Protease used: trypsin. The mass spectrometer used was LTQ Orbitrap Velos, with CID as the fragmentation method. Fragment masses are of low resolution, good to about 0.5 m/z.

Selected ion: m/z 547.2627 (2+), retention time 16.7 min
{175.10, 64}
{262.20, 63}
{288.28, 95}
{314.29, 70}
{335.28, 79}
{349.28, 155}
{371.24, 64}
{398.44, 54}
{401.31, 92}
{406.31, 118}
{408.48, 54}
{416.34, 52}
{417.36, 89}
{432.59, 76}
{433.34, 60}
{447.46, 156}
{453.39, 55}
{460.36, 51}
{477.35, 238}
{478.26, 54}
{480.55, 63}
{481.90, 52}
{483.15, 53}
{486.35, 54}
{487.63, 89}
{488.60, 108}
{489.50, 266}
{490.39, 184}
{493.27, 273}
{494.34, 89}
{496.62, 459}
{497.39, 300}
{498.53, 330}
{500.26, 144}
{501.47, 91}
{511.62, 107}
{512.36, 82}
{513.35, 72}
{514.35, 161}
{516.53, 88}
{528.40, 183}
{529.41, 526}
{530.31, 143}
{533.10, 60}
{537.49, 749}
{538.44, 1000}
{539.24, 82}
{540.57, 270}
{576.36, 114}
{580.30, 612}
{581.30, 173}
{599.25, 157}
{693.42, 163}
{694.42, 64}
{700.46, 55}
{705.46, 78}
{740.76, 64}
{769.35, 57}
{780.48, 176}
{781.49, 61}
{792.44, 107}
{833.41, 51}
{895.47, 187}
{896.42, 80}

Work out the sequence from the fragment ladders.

In neutral form, the 2+ precursor at m/z 547.2627 has a mass of 1092.511 Da.

y fragments, read from the C-terminus, starting with one water and one proton (19.018):
y1 175.10: +156.08 = R
y2 262.20: +87.10 = S
y3 349.28: +87.08 = S
y4 406.31: +57.03 = G
y5 493.27: +86.96 = S
y6 580.30: +87.03 = S
y7 693.42: +113.12 = L/I
y8 780.48: +87.06 = S
y9 895.47: +114.99 = D
MH+ minus the last y ion: 198.05 = perhaps P + T, or V + V (order unknown)

Stepping through the b ions from the N-terminus, beginning from a proton (1.007):
b? 314.29: +313.28 = unidentified residues
b? 401.31: +87.02 = S
b? 514.35: +113.04 = L/I

So far the sequence reads <198.05>DSLSSGSSR, with masses in place of the unread parts. Mass does not tell L from I, so L stands for either.

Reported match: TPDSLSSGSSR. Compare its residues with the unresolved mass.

- TP: calculated 198.100, observed 198.05
Total: 1092.505 Da calculated, 1092.511 Da from the precursor.

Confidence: secure
Annotated peaks: {"y1": 175.10, "y2": 262.20, "y3": 349.28, "y4": 406.31, "y5": 493.27, "y6": 580.30, "y7": 693.42, "y8": 780.48, "y9": 895.47, "y10^2": 496.62, "b3": 314.29, "b4": 401.31, "b5": 514.35, "a5": 486.35, "p-H2O^2": 538.44, "y5 iso1": 494.34, "y6 iso1": 581.30, "y7 iso1": 694.42, "y8 iso1": 781.49, "y9 iso1": 896.42}